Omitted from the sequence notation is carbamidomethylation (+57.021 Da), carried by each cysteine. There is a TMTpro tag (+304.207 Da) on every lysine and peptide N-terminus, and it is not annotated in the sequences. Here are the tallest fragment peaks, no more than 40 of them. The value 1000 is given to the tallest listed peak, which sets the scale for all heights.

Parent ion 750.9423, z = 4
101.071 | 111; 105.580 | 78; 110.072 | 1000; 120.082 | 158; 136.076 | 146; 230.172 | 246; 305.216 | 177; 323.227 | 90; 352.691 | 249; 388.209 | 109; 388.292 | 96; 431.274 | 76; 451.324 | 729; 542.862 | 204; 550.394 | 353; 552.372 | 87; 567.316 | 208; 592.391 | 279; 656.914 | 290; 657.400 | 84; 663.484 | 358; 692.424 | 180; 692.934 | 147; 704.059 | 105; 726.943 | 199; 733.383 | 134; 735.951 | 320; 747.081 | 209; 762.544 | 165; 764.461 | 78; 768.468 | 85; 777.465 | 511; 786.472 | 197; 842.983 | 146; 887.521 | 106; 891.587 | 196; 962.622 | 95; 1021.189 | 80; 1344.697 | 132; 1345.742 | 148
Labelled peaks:
451.324 y1 +K
550.394 y2 +V
663.484 y3 +L
762.544 y4 +V
891.587 y5 +E
962.622 y6 +A
542.862 b4++
592.391 b5++ +V
656.914 b6++ +E
692.424 b7++ +A
735.951 b8++ +S
786.472 b9++ +T
887.521 b11++ +MA
704.059 b14+++ +QHA
747.081 b15+++ +E
726.943 b8-H2O++
777.465 b9-H2O++
842.983 b10-H2O++
101.071 immonium Q
110.072 immonium H
136.076 immonium Y
305.216 intact tag
Interpretation: KIYAVEASTMAQHAEVLVK
Probability correct: 0.99
Elemental formula: C117[13C]21H229N27[15N]6O37S
Monoisotopic mass: 2999.7299 Da
Intensity explained: 73%
Backbone bonds with an ion: 13 of 18
Taxon: Mus musculus
Observed mass: 2999.740 Da
Order not shown by the fragments: K1-A4, M10-A11, Q12-H13

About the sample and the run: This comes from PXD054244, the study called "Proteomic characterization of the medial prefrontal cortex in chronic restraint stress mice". Derived from Mus musculus. Recorded for this sample: material: medial prefrontal cortex. Proteins were subjected to digestion with trypsin. Spectra were acquired on Orbitrap Fusion Lumos.